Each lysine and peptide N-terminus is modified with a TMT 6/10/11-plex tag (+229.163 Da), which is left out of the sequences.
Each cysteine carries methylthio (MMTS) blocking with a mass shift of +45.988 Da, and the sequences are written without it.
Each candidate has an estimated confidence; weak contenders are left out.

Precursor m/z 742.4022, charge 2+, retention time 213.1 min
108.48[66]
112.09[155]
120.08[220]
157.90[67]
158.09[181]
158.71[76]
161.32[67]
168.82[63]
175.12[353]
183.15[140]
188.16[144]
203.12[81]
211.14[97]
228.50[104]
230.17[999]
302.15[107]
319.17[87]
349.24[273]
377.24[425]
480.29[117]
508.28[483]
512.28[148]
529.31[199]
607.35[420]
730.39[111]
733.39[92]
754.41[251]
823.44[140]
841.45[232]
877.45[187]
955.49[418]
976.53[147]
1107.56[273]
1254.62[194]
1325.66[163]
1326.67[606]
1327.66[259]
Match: FMVFSNPLSGR
How sure: 0.99
Alternative assignments: none found
Formula: C65[13C]4H107N16[15N]O17S | Calculated mass: 1482.7856 Da | Precursor mass error: +2.9 ppm | Share of listed intensity explained: 77% | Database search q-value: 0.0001 | Protein match: Myozenin 2 (MYOZ2, A0A5F9C8L8) | Position in protein: 237-247 | Organism: Oryctolagus cuniculus | Order not fixed by the main ion series: P7-L8, S9-G10
Fragment matches:
112.09	immonium R-NH3
120.08	immonium F
158.09	y1-NH3
175.12	y1
183.15	internal PL-CO
211.14	internal PL
230.17	intact tag
302.15	y3-NH3
319.17	y3
349.24	a1
377.24	b1
480.29	a2
508.28	b2
512.28	y5-NH3
529.31	y5
607.35	b3
730.39	y7
733.39	prec-H2O++
754.41	b4
823.44	b5-H2O
841.45	b5
877.45	y8
955.49	b6
976.53	y9
1107.56	y10

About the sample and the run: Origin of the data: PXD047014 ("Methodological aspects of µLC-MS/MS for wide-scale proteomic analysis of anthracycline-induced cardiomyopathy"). Organism of origin: Oryctolagus cuniculus. Sample conditions: strain: New Zealand White; material: left ventricular myocardium; tmt channels: daunorubicin-treated and saline control, 3 animals each. The peptides come from proteins digested with trypsin. Fragmentation: HCD; instrument: Q Exactive.